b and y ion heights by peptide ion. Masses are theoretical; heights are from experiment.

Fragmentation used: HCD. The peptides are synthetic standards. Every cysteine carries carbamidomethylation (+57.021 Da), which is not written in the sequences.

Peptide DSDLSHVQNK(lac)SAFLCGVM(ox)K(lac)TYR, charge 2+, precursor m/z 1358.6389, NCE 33
m/z 655.268 intensidad 999 = b6
m/z 754.337 intensidad 603 = b7
m/z 175.119 intensidad 544 = y1
m/z 318.093 intensidad 280 = b3
m/z 338.182 intensidad 246 = y2

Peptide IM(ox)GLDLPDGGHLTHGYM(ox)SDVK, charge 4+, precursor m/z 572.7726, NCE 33
m/z 815.360 intensidad 999 = y7
m/z 815.370 intensidad 999 = y15^2
m/z 246.181 intensidad 711 = y2
m/z 147.113 intensidad 373 = y1
m/z 546.259 intensidad 356 = b5
m/z 543.916 intensidad 310 = y15^3
m/z 709.330 intensidad 294 = y13^2
m/z 766.844 intensidad 286 = y14^2
m/z 261.127 intensidad 253 = b2
m/z 318.145 intensidad 241 = y8^3
m/z 318.148 intensidad 241 = b3
m/z 1053.467 intensidad 140 = y9
m/z 952.419 intensidad 126 = y8
m/z 929.425 intensidad 100 = y17^2
m/z 473.222 intensidad 92 = y13^3
m/z 871.912 intensidad 76 = y16^2
m/z 652.309 intensidad 65 = y11^2
m/z 1166.551 intensidad 65 = y10
m/z 181.108 intensidad 64 = y3^2
m/z 659.343 intensidad 64 = b6
m/z 758.339 intensidad 61 = y6
m/z 595.276 intensidad 58 = y5
m/z 431.232 intensidad 52 = b4
m/z 448.240 intensidad 51 = y4
m/z 476.713 intensidad 33 = y8^2
m/z 680.819 intensidad 32 = y12^2
m/z 583.779 intensidad 28 = y10^2
m/z 581.610 intensidad 28 = y16^3
m/z 920.921 intensidad 25 = b17^2
m/z 361.208 intensidad 25 = y3
m/z 408.184 intensidad 23 = y7^2
m/z 527.237 intensidad 19 = y9^2
m/z 435.208 intensidad 19 = y11^3
m/z 1014.478 intensidad 12 = y19^2
m/z 511.565 intensidad 10 = y14^3
m/z 668.832 intensidad 9 = b13^2

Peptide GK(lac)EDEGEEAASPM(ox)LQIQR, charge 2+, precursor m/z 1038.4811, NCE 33
m/z 901.492 intensidad 999 = y7
m/z 258.145 intensidad 691 = b2
m/z 988.524 intensidad 643 = y8
m/z 175.119 intensidad 605 = y1
m/z 1059.562 intensidad 535 = y9
m/z 416.262 intensidad 440 = y3
m/z 1130.599 intensidad 406 = y10
m/z 1259.641 intensidad 391 = y11
m/z 1445.705 intensidad 277 = y13
m/z 387.187 intensidad 275 = b3
m/z 544.320 intensidad 242 = y4
m/z 303.178 intensidad 235 = y2
m/z 657.404 intensidad 168 = y5
m/z 1574.748 intensidad 132 = y14

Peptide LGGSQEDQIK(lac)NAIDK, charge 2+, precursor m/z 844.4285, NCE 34
m/z 760.420 intensidad 999 = y6
m/z 262.140 intensidad 943 = y2
m/z 1245.632 intensidad 789 = y10
m/z 560.304 intensidad 789 = y5
m/z 1116.589 intensidad 532 = y9
m/z 147.113 intensidad 441 = y1
m/z 873.504 intensidad 437 = y7
m/z 446.261 intensidad 418 = y4
m/z 1001.563 intensidad 376 = y8
m/z 315.166 intensidad 358 = b4
m/z 375.224 intensidad 346 = y3
m/z 171.113 intensidad 296 = b2
m/z 228.134 intensidad 287 = b3
m/z 928.437 intensidad 149 = b9
m/z 815.353 intensidad 145 = b8
m/z 1373.691 intensidad 131 = y11
m/z 572.267 intensidad 115 = b6
m/z 443.225 intensidad 92 = b5
m/z 687.294 intensidad 63 = b7

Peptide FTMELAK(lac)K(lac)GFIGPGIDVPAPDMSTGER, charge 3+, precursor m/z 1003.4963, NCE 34
m/z 1060.473 intensidad 999 = y10
m/z 892.383 intensidad 235 = y8
m/z 680.303 intensidad 183 = y6
m/z 1274.568 intensidad 127 = y12
m/z 1159.541 intensidad 112 = y11
m/z 446.695 intensidad 90 = y8^2
m/z 175.119 intensidad 63 = y1
m/z 963.420 intensidad 54 = y9
m/z 795.330 intensidad 42 = y7
m/z 549.263 intensidad 38 = y5
m/z 1150.581 intensidad 32 = b9
m/z 1598.748 intensidad 30 = y16
m/z 1093.560 intensidad 30 = b8
m/z 693.328 intensidad 29 = b6
m/z 509.206 intensidad 29 = b4
m/z 1297.650 intensidad 29 = b10
m/z 530.740 intensidad 27 = y10^2
m/z 462.231 intensidad 24 = y4
m/z 1541.726 intensidad 23 = y15
m/z 1444.674 intensidad 18 = y14
m/z 249.123 intensidad 18 = b2
m/z 622.291 intensidad 16 = b5
m/z 580.274 intensidad 13 = y11^2
m/z 361.183 intensidad 12 = y3
m/z 694.330 intensidad 10 = y13^2
m/z 1387.652 intensidad 10 = y13
m/z 1410.734 intensidad 8 = b11
m/z 1467.755 intensidad 8 = b12
m/z 771.367 intensidad 8 = y15^2
m/z 380.164 intensidad 7 = b3
m/z 304.162 intensidad 6 = y2
m/z 482.214 intensidad 6 = y9^2

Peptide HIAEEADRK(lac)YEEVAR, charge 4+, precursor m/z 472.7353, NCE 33
m/z 246.156 intensidad 999 = y2
m/z 474.267 intensidad 959 = y4
m/z 251.150 intensidad 952 = b2
m/z 175.119 intensidad 919 = y1
m/z 451.230 intensidad 723 = b4
m/z 345.224 intensidad 714 = y3
m/z 580.273 intensidad 481 = b5
m/z 561.781 intensidad 455 = b9^2
m/z 654.831 intensidad 431 = y10^2
m/z 322.187 intensidad 390 = b3
m/z 619.312 intensidad 350 = y9^2
m/z 603.310 intensidad 337 = y5
m/z 226.119 intensidad 314 = b4^2
m/z 472.225 intensidad 313 = b11^3
m/z 643.312 intensidad 184 = b10^2
m/z 461.723 intensidad 120 = b8^2
m/z 173.116 intensidad 58 = y3^2

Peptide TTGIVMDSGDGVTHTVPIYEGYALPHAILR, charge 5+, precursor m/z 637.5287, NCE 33
m/z 706.436 intensidad 999 = y6
m/z 353.722 intensidad 273 = y6^2
m/z 555.825 intensidad 176 = y10^2
m/z 890.557 intensidad 167 = y8
m/z 819.520 intensidad 155 = y7
m/z 203.103 intensidad 140 = b2
m/z 1110.642 intensidad 134 = y10
m/z 260.124 intensidad 121 = b3
m/z 701.878 intensidad 95 = y12^2
m/z 472.277 intensidad 94 = b5
m/z 373.208 intensidad 88 = b4
m/z 305.195 intensidad 85 = y5^2
m/z 472.324 intensidad 85 = y4
m/z 175.119 intensidad 82 = y1
m/z 609.383 intensidad 76 = y5
m/z 620.346 intensidad 74 = y11^2
m/z 806.946 intensidad 66 = y14^2
m/z 410.264 intensidad 61 = y7^2
m/z 445.782 intensidad 52 = y8^2
m/z 288.203 intensidad 50 = y2
m/z 1239.684 intensidad 49 = y11
m/z 1053.620 intensidad 44 = y9
m/z 401.287 intensidad 39 = y3
m/z 1402.748 intensidad 38 = y12
m/z 527.314 intensidad 37 = y9^2
m/z 684.374 intensidad 36 = y18^3
m/z 603.317 intensidad 34 = b6
m/z 786.372 intensidad 22 = b16^2
m/z 856.480 intensidad 20 = y15^2
m/z 861.106 intensidad 19 = y24^3

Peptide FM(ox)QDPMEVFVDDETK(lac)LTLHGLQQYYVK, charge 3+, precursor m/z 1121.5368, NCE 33
m/z 295.111 intensidad 999 = b2
m/z 998.531 intensidad 872 = y8
m/z 1135.589 intensidad 796 = y9
m/z 1349.721 intensidad 681 = y11
m/z 1413.207 intensidad 673 = y23^2
m/z 538.197 intensidad 603 = b4
m/z 409.245 intensidad 433 = y3
m/z 1248.674 intensidad 429 = y10
m/z 1462.805 intensidad 417 = y12
m/z 1185.105 intensidad 350 = y19^2
m/z 147.113 intensidad 314 = y1
m/z 246.181 intensidad 284 = y2
m/z 1234.639 intensidad 269 = y20^2
m/z 1062.036 intensidad 238 = y17^2
m/z 828.425 intensidad 227 = y6
m/z 572.308 intensidad 219 = y4
m/z 423.170 intensidad 214 = b3
m/z 1111.571 intensidad 205 = y18^2
m/z 1662.921 intensidad 192 = y13
m/z 700.366 intensidad 191 = y5
m/z 1004.523 intensidad 136 = y16^2
m/z 941.509 intensidad 118 = y7
m/z 994.401 intensidad 117 = b8
m/z 1893.012 intensidad 113 = y15
m/z 568.298 intensidad 112 = y9^2
m/z 831.964 intensidad 104 = y13^2
m/z 675.364 intensidad 100 = y11^2
m/z 1299.160 intensidad 89 = y21^2
m/z 766.290 intensidad 89 = b6

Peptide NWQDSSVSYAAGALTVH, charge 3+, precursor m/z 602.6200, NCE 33
m/z 156.077 intensidad 999 = y1
m/z 597.336 intensidad 965 = y6
m/z 668.373 intensidad 836 = y7
m/z 255.145 intensidad 498 = y2
m/z 739.410 intensidad 478 = y8
m/z 356.193 intensidad 388 = y3
m/z 469.277 intensidad 277 = y4
m/z 301.130 intensidad 253 = b2
m/z 429.188 intensidad 204 = b3
m/z 540.314 intensidad 185 = y5
m/z 718.279 intensidad 178 = b6
m/z 904.380 intensidad 166 = b8
m/z 544.215 intensidad 163 = b4
m/z 989.505 intensidad 150 = y10
m/z 631.247 intensidad 129 = b5
m/z 902.473 intensidad 94 = y9
m/z 299.171 intensidad 52 = y6^2
m/z 817.348 intensidad 43 = b7
m/z 235.142 intensidad 32 = y4^2
m/z 1067.443 intensidad 28 = b9
m/z 588.306 intensidad 28 = y12^2

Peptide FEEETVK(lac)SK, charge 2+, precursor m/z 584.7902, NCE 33
m/z 147.113 intensidad 999 = y1
m/z 892.462 intensidad 393 = y7
m/z 434.261 intensidad 290 = y3
m/z 277.118 intensidad 268 = b2
m/z 634.377 intensidad 163 = y5
m/z 234.145 intensidad 162 = y2
m/z 763.420 intensidad 132 = y6
m/z 1021.505 intensidad 113 = y8
m/z 533.329 intensidad 93 = y4
m/z 511.256 intensidad 32 = y8^2

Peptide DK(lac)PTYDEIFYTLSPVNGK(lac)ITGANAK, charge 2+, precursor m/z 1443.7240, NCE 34
m/z 1241.685 intensidad 999 = y12
m/z 561.299 intensidad 723 = y6
m/z 1328.717 intensidad 634 = y13
m/z 316.150 intensidad 492 = b2
m/z 931.521 intensidad 422 = y9
m/z 1045.564 intensidad 381 = y10
m/z 674.383 intensidad 340 = y7
m/z 1441.801 intensidad 324 = y14
m/z 1542.849 intensidad 312 = y15
m/z 460.251 intensidad 240 = y5
m/z 921.384 intensidad 180 = b7
m/z 1705.912 intensidad 168 = y16
m/z 1034.468 intensidad 163 = b8
m/z 332.193 intensidad 154 = y3
m/z 1852.980 intensidad 149 = y17
m/z 147.113 intensidad 78 = y1
m/z 413.203 intensidad 73 = b3
m/z 403.230 intensidad 62 = y4
m/z 218.150 intensidad 62 = y2